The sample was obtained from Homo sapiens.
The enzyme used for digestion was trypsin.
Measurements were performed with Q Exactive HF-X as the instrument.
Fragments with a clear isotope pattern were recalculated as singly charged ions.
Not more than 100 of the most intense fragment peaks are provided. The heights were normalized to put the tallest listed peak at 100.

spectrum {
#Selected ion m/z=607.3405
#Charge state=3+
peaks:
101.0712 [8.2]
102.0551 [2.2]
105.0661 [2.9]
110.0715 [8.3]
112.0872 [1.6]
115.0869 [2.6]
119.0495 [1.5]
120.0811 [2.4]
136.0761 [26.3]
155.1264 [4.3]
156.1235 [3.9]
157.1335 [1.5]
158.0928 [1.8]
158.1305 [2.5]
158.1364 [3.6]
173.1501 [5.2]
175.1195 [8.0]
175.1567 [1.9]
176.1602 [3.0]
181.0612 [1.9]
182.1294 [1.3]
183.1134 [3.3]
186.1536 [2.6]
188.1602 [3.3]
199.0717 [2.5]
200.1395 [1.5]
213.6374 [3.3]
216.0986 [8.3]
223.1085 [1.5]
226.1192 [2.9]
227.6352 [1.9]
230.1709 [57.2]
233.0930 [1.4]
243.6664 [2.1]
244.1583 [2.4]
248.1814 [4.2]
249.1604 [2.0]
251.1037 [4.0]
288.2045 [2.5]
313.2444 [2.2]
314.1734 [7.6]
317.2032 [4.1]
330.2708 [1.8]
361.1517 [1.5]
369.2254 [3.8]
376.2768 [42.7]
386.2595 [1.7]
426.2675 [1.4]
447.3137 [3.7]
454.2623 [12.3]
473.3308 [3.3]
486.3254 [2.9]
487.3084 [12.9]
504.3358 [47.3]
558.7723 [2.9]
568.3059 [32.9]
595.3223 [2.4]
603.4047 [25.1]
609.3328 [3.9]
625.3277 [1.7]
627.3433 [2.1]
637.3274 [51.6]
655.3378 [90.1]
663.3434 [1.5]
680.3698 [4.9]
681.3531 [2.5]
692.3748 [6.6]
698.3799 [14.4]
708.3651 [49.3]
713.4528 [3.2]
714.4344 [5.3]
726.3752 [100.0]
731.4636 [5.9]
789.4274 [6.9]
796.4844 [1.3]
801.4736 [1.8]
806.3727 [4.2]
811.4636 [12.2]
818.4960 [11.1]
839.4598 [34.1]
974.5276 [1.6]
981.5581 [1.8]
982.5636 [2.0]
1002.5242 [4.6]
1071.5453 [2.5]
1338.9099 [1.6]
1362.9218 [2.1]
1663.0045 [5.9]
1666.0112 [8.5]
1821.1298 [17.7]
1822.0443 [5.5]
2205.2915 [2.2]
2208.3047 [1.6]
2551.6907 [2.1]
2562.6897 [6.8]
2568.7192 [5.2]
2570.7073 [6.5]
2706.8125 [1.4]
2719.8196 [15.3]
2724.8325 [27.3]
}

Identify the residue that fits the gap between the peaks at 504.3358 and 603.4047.
The match is valine (V): gap 99.0689, residue mass 99.0684.

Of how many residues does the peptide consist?
Length: 12 residues.

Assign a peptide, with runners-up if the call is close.
[TMT6plex]-SHNSALYSQVQK[TMT6plex]
Confidence: 0.99

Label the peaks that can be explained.
y1 at 376.2768 | y2 at 504.3358 | y3 at 603.4047 | y4 at 731.4636 | y5 at 818.4960 | y6 at 981.5581 | b1 at 317.2032 | b2 at 454.2623 | b2²⁺ at 227.6352 | b3 at 568.3059 | b4 at 655.3378 | b5 at 726.3752 | b6 at 839.4598 | b7 at 1002.5242 | y2-H2O at 486.3254 | y2-NH3 at 487.3084 | y2-NH3²⁺ at 244.1583 | y4-H2O at 713.4528 | y4-NH3 at 714.4344 | y5-NH3 at 801.4736 | b4-H2O at 637.3274 | b5-H2O at 708.3651 | b8-H2O at 1071.5453 | a2 at 426.2675 | a4 at 627.3433 | a5 at 698.3799 | a6 at 811.4636 | a7 at 974.5276 | int. SQ at 216.0986 | int. YS-CO at 223.1085 | int. YS-H2O at 233.0930 | int. YS at 251.1037 | immonium Q at 101.0712 | immonium H at 110.0715 | immonium Y at 136.0761 | intact tag at 230.1709 | y6 iso1 at 982.5636

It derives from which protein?
Docking protein 1 (DOK1, Q99704), residues 443 to 454.

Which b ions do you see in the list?
b1, b2, b3, b4, b5, b6 and b7.

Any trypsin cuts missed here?
No missed cleavages.

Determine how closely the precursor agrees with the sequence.
Calculated m/z 607.3404 implies an error of +0.2 ppm.